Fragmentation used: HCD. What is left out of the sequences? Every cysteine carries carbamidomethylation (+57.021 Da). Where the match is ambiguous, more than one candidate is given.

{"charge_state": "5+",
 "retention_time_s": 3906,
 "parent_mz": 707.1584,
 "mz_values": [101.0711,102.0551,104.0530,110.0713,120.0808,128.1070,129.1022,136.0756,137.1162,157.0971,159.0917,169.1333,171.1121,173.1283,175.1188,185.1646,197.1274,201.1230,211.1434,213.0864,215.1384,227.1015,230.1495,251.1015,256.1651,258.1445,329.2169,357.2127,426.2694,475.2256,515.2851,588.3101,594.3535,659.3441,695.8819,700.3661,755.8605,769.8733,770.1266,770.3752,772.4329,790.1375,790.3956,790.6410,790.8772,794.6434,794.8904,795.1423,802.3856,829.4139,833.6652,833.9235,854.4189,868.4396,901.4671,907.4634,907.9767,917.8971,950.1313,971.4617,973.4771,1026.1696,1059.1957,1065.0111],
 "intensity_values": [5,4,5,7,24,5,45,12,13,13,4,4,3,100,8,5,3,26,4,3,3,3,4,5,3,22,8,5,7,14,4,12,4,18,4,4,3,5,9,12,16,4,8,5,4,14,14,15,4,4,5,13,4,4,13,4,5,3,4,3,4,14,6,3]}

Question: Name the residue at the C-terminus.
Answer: Arginine, R.

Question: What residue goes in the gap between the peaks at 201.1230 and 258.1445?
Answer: Gap: 57.0215 | Match: glycine (G) | Residue mass: 57.0215

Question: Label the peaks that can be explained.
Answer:
immonium Q	101.0711
immonium E	102.0551
immonium H	110.0713
immonium F	120.0808
int GV-CO	129.1022
int GV	157.0971
int IG	171.1121
a2	173.1283
y1	175.1188
int LT-H2O	197.1274
b2	201.1230
int LT	215.1384
a3	230.1495
int GVV	256.1651
b3	258.1445
a4	329.2169
b4	357.2127
y4	475.2256
y9++	515.2851
y5	588.3101
y6	659.3441
y12++	695.8819
b15++	755.8605
y7	772.4329
y22+++	868.4396
y8	901.4671
y15++	907.4634
y25+++	973.4771
y27+++	1026.1696
y28+++	1059.1957

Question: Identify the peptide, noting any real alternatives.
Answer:
- SIGVVGTAEDNRSHSAHFFEFLTKELALGQDR | near certain

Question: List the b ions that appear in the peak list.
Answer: b2, b3, b4 and b15.

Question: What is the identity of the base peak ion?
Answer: Assignment for m/z 173.1283: a2, i.e. the first 2 residues (SI), charge 1+, minus CO.

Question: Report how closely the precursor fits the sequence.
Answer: theoretical_mz=707.1581; error=+0.4 ppm.

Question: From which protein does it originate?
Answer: D-dopachrome decarboxylase (DDT, P30046), residues 64 to 95; the same sequence is also encoded elsewhere (other genes: 1).